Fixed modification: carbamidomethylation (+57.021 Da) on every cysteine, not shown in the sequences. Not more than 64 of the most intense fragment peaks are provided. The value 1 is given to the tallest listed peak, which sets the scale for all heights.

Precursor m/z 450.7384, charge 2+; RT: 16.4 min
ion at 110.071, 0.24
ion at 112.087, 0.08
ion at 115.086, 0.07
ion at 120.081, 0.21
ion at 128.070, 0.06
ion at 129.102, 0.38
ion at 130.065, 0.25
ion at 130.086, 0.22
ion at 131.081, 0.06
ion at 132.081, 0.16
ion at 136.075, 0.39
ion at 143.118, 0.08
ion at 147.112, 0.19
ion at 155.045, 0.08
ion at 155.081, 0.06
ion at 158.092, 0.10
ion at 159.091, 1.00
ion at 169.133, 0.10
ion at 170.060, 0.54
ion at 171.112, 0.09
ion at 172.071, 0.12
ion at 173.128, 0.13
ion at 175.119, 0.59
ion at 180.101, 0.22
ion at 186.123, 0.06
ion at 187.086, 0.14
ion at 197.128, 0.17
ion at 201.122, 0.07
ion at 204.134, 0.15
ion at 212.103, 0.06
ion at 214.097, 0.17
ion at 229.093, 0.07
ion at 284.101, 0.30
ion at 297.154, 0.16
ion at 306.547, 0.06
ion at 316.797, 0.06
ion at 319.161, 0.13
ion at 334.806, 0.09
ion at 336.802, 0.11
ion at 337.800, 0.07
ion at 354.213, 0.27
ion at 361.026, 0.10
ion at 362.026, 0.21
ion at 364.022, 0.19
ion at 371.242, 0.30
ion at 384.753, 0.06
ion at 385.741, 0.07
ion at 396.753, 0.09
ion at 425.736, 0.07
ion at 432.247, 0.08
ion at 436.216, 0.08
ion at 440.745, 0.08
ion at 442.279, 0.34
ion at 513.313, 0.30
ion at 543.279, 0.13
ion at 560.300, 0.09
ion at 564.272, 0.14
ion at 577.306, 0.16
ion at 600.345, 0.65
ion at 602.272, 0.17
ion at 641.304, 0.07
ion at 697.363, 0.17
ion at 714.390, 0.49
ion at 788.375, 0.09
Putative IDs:
1. WNSAAPVR [very high, 99%]
Intensity explained: 39%; Bonds covered: 6 of 7; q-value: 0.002; Measured neutral mass: 899.462 Da
Fragment matches: 159.091 imm W; 600.345 y6; 175.119 y1; 714.390 y7; 442.279 y4; 284.101 b2-NH3; 513.313 y5; 371.242 y3; 354.213 y3-NH3; 697.363 y7-NH3; 158.092 y1-NH3; 112.087 imm R-NH3

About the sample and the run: The enzyme used for digestion was trypsin. How were the spectra acquired? On Q Exactive, using HCD.